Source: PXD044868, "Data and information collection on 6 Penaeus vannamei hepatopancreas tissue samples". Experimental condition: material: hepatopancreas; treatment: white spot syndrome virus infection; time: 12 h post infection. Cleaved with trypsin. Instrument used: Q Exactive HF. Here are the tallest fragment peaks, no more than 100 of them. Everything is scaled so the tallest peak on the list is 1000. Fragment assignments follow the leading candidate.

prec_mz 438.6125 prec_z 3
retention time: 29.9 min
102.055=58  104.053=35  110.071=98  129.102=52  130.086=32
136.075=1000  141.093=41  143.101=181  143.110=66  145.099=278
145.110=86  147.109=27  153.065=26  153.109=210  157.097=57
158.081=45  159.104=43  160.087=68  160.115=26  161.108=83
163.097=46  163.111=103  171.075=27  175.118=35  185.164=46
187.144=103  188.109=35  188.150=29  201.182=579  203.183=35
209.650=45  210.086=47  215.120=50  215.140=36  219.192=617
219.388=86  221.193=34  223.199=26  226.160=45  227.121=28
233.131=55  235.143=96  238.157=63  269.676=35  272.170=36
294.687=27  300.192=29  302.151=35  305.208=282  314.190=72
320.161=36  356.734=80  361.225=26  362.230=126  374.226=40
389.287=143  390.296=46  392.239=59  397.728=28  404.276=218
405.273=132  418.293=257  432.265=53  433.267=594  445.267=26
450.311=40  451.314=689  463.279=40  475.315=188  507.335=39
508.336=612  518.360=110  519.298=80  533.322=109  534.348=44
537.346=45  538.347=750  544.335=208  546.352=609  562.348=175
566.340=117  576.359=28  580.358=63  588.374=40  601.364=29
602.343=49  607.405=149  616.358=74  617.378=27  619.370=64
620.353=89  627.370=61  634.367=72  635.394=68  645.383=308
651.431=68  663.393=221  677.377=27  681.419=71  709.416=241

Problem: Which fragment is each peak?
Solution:
m/z 451.31: y1
m/z 226.16: y1 2+
m/z 538.35: y2
m/z 269.68: y2 2+
m/z 651.43: y3
m/z 418.29: b1
m/z 475.32: b2
m/z 562.35: b3
m/z 663.39: b4
m/z 544.34: b3-H2O
m/z 645.38: b4-H2O
m/z 390.30: a1
m/z 534.35: a3
m/z 635.39: a4
m/z 305.21: whole tag

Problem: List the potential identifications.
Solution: (+304.21)-LGSTISK(+304.21), strong

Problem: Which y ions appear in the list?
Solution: y1, y2 and y3.

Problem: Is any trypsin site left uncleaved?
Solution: None.

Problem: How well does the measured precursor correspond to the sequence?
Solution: The m/z calculates to 438.6131, so the error is -1.4 ppm.

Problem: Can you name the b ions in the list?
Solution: b1, b2, b3 and b4.